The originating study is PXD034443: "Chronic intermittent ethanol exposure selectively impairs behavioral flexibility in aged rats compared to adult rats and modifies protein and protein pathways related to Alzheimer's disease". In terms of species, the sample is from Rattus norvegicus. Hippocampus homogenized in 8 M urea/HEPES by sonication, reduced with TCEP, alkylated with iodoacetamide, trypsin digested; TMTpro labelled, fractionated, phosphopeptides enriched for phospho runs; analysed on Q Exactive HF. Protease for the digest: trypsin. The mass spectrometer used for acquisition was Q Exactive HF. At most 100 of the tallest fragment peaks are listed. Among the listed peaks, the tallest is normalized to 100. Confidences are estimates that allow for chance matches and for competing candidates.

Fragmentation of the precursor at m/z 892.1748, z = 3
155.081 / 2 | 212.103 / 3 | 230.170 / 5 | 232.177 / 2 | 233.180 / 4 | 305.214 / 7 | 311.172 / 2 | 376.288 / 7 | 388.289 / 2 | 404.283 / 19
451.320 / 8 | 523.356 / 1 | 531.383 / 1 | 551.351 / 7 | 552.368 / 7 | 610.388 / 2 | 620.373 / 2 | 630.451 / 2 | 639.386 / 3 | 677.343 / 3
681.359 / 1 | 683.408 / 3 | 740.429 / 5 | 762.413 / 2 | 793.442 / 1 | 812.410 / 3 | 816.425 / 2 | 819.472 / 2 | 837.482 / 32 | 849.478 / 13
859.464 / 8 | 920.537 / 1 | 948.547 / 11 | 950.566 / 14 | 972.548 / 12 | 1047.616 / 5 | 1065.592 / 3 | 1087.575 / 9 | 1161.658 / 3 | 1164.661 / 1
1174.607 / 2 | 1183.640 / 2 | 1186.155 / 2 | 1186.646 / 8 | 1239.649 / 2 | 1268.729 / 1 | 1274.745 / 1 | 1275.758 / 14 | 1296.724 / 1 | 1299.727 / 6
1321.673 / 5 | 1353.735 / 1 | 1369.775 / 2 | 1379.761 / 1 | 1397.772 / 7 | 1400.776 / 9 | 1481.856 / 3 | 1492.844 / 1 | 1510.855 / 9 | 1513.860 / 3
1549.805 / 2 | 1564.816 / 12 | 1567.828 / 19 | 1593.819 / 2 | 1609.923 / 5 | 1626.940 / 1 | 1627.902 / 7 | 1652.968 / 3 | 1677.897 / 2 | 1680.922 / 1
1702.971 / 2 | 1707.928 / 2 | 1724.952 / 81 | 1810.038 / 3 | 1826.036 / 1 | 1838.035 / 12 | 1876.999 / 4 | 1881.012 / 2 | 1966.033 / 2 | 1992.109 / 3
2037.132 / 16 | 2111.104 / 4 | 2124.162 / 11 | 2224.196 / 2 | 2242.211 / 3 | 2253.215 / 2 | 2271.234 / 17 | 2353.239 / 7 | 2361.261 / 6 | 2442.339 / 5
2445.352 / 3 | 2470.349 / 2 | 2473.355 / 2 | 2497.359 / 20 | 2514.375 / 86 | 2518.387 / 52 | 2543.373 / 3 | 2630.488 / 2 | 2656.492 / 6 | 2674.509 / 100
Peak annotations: none
Assignment: no peptide assigned
Observed mass: 2673.503 Da